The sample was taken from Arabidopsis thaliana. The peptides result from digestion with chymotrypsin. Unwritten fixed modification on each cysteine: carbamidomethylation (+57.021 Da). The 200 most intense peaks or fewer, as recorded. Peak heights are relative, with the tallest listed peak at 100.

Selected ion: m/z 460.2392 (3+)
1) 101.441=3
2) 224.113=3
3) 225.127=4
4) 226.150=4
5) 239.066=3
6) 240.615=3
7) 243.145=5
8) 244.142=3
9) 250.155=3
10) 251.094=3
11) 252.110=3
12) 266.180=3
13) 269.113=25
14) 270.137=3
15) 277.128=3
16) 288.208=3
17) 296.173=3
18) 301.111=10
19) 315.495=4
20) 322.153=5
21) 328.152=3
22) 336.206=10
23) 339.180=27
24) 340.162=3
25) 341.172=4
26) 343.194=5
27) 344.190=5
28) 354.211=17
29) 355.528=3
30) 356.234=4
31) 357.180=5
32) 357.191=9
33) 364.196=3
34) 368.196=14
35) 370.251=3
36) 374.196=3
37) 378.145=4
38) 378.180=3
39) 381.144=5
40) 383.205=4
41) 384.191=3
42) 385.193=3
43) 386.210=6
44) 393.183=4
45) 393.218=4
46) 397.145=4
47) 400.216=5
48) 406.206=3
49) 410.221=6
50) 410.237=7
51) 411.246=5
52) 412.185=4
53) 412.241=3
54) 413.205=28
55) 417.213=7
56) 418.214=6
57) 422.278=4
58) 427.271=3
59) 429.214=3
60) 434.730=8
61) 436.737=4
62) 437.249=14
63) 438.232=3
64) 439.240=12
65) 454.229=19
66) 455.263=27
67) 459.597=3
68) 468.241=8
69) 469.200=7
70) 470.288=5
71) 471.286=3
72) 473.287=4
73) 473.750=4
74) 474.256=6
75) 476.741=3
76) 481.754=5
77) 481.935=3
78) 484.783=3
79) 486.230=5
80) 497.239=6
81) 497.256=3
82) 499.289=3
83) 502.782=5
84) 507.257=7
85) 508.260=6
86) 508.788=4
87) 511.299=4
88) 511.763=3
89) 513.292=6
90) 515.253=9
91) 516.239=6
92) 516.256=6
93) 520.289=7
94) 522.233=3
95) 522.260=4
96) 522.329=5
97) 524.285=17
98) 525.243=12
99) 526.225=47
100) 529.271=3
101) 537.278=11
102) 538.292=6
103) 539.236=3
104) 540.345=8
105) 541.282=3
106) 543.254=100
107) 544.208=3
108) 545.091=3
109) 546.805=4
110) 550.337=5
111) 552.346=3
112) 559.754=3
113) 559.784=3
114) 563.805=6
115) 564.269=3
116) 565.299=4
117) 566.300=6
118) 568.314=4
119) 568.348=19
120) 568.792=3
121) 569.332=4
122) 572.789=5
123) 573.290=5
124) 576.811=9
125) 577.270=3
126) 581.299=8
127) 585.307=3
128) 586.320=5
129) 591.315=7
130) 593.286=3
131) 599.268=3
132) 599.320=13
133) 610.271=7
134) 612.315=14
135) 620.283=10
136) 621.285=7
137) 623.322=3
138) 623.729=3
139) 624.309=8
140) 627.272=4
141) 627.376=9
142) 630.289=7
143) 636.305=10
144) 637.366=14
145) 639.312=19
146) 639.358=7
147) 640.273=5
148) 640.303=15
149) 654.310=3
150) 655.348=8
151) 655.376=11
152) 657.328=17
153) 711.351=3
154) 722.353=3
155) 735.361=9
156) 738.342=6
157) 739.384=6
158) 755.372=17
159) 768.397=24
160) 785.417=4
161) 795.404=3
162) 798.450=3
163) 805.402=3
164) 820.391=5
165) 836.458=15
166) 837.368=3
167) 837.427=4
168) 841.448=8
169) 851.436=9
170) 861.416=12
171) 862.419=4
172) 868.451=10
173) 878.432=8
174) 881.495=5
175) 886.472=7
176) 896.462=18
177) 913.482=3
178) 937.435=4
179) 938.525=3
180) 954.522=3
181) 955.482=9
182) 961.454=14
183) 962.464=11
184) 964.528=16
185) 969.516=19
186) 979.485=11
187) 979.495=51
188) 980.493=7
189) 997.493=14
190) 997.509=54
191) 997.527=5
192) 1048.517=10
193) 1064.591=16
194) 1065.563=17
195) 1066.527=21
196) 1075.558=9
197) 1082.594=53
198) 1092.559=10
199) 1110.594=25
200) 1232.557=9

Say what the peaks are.
243.145: b3; 269.113: y2; 339.180: b4-H2O; 340.162: b4-NH3; 357.191: b4; 410.221: y7-NH3++; 429.214: int. KNGE; 454.229: precursor-H2O+++; 455.263: int. PKQT; 474.256: y8-H2O++; 511.763: y9++; 525.243: b6-H2O; 526.225: b6-NH3; 543.254: b6; 546.805: b11-H2O++; 559.784: y10-H2O++; 568.348: int. PKQTI; 568.792: y10++; 593.286: y5-H2O; 599.320: b12++; 612.315: a7; 624.309: y11-NH3++; 640.303: b7; 655.376: int. PKQTIS; 739.384: y6; 768.397: b8; 836.458: y7; 878.432: b9-H2O; 896.462: b9; 969.516: a10; 979.495: b10-H2O; 980.493: b10-H2O isotope; 997.509: b10; 1082.594: a11; 1092.559: b11-H2O; 1110.594: b11

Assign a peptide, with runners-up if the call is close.
GGKNGEPKQTISY - 0.99

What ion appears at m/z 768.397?
mz=768.397; ion=b8; description=the first 8 residues (GGKNGEPK), charge 1+

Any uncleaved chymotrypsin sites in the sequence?
Missed cleavages: none.

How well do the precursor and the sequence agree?
Calc. m/z 460.2369, error +5.0 ppm.

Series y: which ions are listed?
y2, y6, y7, y9 and y10.